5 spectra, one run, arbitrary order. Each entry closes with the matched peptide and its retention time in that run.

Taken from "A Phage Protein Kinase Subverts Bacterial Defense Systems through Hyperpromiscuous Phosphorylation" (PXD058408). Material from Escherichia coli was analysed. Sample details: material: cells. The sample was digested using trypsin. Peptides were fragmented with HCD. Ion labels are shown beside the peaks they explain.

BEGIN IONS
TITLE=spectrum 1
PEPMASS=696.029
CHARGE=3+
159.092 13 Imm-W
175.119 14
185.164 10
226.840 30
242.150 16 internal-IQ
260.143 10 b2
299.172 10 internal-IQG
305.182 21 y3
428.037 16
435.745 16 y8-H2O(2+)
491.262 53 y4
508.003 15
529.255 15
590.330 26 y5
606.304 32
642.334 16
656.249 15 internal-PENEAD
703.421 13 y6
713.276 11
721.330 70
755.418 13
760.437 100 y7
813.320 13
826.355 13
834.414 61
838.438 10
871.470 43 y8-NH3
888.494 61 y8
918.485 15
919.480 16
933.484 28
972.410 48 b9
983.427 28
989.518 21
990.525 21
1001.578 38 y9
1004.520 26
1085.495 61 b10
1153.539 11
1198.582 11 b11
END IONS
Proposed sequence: MKPENEADGIIQGLVWGTK
Probability: 0.99
Other candidates: none close
Probably co-isolated: SGMSEFDINIAYLTATGHR [z=3] - 175.119 y1; 642.334 y6; 755.418 y7; 918.485 y8; 989.518 y9
RT: 106.4 min

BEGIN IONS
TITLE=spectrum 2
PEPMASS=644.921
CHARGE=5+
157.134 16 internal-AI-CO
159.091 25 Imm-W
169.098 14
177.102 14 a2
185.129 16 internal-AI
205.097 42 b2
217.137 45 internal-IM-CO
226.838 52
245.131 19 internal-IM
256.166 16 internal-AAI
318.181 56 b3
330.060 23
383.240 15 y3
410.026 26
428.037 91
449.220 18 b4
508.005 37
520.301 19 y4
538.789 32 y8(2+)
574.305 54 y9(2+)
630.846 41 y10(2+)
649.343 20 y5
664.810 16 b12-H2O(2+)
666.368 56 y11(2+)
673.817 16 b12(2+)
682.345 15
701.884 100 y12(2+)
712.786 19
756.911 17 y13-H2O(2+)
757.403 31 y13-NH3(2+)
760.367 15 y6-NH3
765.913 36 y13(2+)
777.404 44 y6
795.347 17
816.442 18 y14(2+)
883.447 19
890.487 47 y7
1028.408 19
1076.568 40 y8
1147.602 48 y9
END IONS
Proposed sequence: FGIMLTEMHGTQQDTQAAIAWLQEHHVK
Probability: 0.99
Other candidates: none close
RT: 110.3 min

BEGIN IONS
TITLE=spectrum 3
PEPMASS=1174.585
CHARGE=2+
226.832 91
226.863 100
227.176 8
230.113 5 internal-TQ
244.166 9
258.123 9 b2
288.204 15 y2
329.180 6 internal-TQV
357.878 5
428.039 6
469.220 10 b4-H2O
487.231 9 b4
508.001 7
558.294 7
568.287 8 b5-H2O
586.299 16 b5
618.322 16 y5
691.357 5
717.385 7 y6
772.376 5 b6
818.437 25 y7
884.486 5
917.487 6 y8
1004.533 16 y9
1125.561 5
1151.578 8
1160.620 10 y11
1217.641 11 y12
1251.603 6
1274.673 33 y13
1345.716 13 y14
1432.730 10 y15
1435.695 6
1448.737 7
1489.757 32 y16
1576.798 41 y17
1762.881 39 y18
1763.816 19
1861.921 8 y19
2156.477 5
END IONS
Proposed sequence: AWTQVWSGSAGGGVSVTVSQDLR
Probability: 0.99
Other candidates: none close
RT: 117.9 min

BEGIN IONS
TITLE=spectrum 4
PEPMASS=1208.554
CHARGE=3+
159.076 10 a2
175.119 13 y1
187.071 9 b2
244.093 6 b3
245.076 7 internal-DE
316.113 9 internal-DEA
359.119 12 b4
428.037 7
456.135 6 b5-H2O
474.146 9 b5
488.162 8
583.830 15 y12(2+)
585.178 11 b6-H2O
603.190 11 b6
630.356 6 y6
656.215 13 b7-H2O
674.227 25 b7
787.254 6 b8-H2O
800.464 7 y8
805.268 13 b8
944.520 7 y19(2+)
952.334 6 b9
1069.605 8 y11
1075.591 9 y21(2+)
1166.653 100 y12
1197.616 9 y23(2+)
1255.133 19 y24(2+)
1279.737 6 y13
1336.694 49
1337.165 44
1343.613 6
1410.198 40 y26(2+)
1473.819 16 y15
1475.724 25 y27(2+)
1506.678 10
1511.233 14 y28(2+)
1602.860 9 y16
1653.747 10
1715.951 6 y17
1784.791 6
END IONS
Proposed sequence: DAGDDEAMFYDEDYVTALEHGLPPTAGLGIGIDR
Probability: 0.99
Other candidates: none close
RT: 113.2 min

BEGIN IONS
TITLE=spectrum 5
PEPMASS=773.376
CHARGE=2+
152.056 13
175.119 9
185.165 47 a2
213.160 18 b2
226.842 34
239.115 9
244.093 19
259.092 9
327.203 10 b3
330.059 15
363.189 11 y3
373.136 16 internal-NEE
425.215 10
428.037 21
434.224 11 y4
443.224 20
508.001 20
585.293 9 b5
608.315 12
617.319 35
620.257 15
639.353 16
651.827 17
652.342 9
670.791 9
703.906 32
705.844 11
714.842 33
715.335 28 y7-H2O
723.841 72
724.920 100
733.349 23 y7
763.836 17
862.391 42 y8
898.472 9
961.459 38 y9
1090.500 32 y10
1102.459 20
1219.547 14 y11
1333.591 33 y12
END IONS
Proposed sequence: LVNEEVENNAATDK
Probability: 0.99
Other candidates: none close
RT: 32.2 min